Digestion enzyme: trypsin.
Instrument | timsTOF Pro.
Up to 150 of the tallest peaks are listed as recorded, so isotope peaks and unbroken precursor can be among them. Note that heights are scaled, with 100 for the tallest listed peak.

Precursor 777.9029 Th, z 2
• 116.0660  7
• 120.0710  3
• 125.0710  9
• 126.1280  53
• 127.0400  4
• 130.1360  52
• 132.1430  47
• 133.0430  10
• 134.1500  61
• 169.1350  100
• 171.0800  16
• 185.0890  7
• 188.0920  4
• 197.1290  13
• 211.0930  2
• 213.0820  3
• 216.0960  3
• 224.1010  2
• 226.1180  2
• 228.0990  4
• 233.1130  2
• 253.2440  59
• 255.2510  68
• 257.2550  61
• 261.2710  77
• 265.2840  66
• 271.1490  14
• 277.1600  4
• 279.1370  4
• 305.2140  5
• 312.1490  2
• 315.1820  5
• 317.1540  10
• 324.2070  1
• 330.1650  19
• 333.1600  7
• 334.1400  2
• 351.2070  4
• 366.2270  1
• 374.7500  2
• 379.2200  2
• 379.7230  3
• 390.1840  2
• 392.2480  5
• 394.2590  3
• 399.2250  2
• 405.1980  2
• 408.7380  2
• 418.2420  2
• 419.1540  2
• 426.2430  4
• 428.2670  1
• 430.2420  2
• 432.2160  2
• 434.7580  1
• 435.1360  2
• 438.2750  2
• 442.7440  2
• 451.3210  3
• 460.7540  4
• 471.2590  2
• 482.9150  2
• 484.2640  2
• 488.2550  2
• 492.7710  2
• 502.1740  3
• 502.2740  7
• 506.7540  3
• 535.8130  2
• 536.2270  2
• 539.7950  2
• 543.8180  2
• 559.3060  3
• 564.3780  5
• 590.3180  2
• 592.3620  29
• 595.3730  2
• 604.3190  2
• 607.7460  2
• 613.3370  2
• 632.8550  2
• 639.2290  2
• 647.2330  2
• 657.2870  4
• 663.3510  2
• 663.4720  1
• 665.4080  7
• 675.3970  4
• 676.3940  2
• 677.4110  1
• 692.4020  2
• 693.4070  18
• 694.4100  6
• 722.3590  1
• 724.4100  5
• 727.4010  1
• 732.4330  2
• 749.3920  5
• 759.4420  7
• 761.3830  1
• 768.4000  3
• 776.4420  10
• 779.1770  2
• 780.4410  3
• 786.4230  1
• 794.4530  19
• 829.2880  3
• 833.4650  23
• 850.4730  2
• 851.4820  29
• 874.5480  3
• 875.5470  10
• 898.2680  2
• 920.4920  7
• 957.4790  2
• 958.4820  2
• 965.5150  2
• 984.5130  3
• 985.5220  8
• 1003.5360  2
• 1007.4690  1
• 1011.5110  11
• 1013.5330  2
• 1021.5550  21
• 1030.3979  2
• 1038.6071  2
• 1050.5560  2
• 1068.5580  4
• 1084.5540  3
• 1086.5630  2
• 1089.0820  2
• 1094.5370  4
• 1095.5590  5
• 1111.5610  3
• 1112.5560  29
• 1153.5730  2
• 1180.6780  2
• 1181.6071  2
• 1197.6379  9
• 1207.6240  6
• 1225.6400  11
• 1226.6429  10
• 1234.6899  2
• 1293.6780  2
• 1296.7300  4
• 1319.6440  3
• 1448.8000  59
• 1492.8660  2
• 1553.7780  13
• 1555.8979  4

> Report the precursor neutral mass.
Taking the proton mass 1.00728 off the m/z and then multiplying by 2 gives 1553.791 Da.

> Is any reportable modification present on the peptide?
Yes (a TMTpro tag on the N-terminus and carbamidomethylation on C7).

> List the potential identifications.
(tmtpro)-SSLTTGC(cam)TLPVD - secure

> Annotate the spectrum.
126.1280: reporter ion, 130.1360: reporter ion, 132.1430: reporter ion, 133.0430: C(cam) immonium, 134.1500: reporter ion, 233.1130: y_2, 305.2140: whole tag, 330.1650: y_3, 392.2480: b_1, 592.3620: b_3, 675.3970: b_4-H2O, 676.3940: b_4-H2O 13C, 693.4070: b_4, 694.4100: b_4 13C, 794.4530: b_5, 833.4650: b_6-H2O, 851.4820: b_6, 1011.5110: b_7, 1094.5370: b_8-H2O, 1112.5560: b_8, 1197.6379: a_9, 1207.6240: b_9-H2O, 1225.6400: b_9, 1226.6429: b_9 13C

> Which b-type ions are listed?
b1, b3, b4, b5, b6, b7, b8 and b9.

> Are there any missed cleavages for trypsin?
None.